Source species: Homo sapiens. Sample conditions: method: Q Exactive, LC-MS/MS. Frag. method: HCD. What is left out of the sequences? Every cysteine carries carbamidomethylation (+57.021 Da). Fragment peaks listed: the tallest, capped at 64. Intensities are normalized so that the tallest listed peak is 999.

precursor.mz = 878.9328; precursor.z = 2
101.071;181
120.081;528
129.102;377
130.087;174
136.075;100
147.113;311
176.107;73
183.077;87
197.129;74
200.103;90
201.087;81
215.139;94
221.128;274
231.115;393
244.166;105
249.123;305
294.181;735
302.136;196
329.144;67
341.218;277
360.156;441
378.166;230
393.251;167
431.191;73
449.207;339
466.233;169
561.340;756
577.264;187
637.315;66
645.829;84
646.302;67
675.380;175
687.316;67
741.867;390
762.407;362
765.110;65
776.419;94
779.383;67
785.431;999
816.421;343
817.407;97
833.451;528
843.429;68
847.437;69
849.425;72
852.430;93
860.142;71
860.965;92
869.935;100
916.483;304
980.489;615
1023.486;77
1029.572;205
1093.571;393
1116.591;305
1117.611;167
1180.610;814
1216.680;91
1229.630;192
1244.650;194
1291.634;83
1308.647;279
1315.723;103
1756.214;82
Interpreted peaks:
147.113: y1 +K
294.181: y2 +F
393.251: y3 +V
561.340: y5 +PA
675.380: y6 +N
762.407: y7 +S
833.451: y8 +A
980.489: y9 +M(+15.99)
1093.571: y10 +L
1180.610: y11 +S
1308.647: y12 +Q
249.123: b2 +FT
378.166: b3 +E
449.207: b4 +A
577.264: b5 +Q
129.102: y1-H2O
130.087: y1-NH3
816.421: y8-NH3
916.483: y9-CH4SO
1029.572: y10-CH4SO
1291.634: y12-NH3
645.829: y12-H2O 2+
231.115: b2-H2O
360.156: b3-H2O
431.191: b4-H2O
221.128: a2
869.935: precursor-H2O 2+
183.077: internal EA-H2O
200.103: internal AQ
201.087: internal EA
302.136: internal TEA
329.144: internal EAQ
101.071: imm(Q)
120.081: imm(F)
Best candidate: FTEAQSLM(+15.99)ASNPAVFK
Confidence: 99%
Modified residues: oxidation on M8 | Explained intensity: 70% | Backbone bonds with an ion: 13 of 15 | Source protein: Urocanate hydratase (UROC1, Q96N76) | Protein positions: 361-376 | Species: Homo sapiens | Measured neutral mass: 1755.851 Da | Stretches of unproven order: F1-T2, P12-A13